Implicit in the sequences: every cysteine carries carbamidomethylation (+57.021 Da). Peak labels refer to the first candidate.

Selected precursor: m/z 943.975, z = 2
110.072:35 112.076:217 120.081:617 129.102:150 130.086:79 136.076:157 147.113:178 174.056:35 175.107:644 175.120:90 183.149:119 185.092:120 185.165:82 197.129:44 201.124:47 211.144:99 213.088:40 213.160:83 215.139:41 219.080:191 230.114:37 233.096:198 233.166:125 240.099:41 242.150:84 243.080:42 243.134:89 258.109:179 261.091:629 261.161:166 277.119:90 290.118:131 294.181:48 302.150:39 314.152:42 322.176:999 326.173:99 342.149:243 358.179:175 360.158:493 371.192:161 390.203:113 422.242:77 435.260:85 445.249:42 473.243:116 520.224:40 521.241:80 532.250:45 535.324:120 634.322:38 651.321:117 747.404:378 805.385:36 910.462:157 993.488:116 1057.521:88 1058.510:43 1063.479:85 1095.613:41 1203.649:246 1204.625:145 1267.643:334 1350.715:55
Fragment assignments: 120.081 (imm(F)), 129.102 (y1-H2O), 130.086 (y1-NH3), 136.076 (imm(Y)), 147.113 (y1), 183.149 (int PL-CO), 185.092 (int PD-CO), 185.165 (int VL-CO), 211.144 (int PL), 213.088 (int PD), 213.160 (int VL), 233.096 (a2), 233.166 (int LF-CO), 243.080 (b2-H2O), 261.091 (b2), 261.161 (int LF), 326.173 (int PDL), 342.149 (b3-H2O), 358.179 (int PLM[+15.9949]), 360.158 (b3), 422.242 (y3), 445.249 (a4), 473.243 (b4), 521.241 (int PLM[+15.9949]Y), 535.324 (y4), 634.322 (y10++), 747.404 (y6), 910.462 (y7), 1203.649 (y10-CH4SO), 1267.643 (y10), 1350.715 (y11-CH4SO)
ID: EMVLFPLM[+15.9949]YPDLFQK 98%
Modified residues: oxidation on M8; Molecular formula: C90H135N17O23S2; Calculated mass: 1885.9358 Da; Backbone bonds with an ion: 9 of 14; Residues the ladder does not order: E1-M2, P6-M8, P10-D11, F13-Q14

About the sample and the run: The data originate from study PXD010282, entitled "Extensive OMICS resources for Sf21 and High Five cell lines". The study's record names Spodoptera frugiperda and Trichoplusia ni. Experimental condition: strain: Sf21; material: cells; extract: tryptic peptides, high pH reversed-phase prefractionated; method: MaxQuant Andromeda peak list, HCD FTMS. The enzyme used for digestion was trypsin. Fragments with a clear isotope pattern were recalculated as singly charged ions.